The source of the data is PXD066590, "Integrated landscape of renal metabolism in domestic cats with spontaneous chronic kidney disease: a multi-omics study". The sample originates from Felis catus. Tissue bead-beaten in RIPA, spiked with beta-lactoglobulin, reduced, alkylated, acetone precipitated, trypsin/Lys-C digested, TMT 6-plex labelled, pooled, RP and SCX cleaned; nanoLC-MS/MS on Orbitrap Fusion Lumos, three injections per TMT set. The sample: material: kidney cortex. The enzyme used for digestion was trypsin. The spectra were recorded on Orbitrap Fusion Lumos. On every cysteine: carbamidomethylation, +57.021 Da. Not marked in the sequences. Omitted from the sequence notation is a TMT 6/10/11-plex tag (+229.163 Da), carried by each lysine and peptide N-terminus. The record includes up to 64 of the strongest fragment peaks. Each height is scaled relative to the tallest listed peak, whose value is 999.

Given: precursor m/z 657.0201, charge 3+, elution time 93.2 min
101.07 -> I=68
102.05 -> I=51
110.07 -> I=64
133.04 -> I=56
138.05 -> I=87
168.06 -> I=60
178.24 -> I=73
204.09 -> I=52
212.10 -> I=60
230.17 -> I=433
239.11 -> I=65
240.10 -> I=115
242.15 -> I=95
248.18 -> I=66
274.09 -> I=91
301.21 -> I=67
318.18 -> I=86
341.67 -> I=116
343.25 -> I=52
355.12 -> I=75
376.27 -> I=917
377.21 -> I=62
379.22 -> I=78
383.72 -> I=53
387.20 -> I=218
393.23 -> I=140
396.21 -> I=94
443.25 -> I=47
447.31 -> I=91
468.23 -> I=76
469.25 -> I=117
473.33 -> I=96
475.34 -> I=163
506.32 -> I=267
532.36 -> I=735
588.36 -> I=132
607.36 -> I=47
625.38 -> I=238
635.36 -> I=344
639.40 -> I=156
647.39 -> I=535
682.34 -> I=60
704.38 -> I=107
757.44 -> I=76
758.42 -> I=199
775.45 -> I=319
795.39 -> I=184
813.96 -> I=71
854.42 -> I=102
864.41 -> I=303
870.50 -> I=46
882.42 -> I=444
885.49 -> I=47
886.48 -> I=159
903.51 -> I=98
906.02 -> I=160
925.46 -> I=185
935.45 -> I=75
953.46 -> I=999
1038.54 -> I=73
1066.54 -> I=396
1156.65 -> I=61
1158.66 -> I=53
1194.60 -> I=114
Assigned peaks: 376.27 y_1 | 475.34 y_2 | 532.36 y_3 | 647.39 y_4 | 775.45 y_5 | 903.51 y_6 | 393.23 b_1 | 506.32 b_2 | 635.36 b_3 | 795.39 b_4 | 882.42 b_5 | 953.46 b_6 | 1066.54 b_7 | 1194.60 b_8 | 757.44 y_5-H2O | 758.42 y_5-NH3 | 379.22 y_5-H2O++ | 885.49 y_6-H2O | 886.48 y_6-NH3 | 443.25 y_6-H2O++ | 1156.65 y_9-H2O | 864.41 b_5-H2O | 935.45 b_6-H2O | 607.36 a_3 | 854.42 a_5 | 925.46 a_6 | 1038.54 a_7 | 242.15 LQ internal | 101.07 immonium Q | 102.05 immonium E | 133.04 immonium C(cam) | 230.17 intact tag
What it could be: {"YLECSALQQDGVK": "almost certain, 99%"}
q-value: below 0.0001
Organism: Felis catus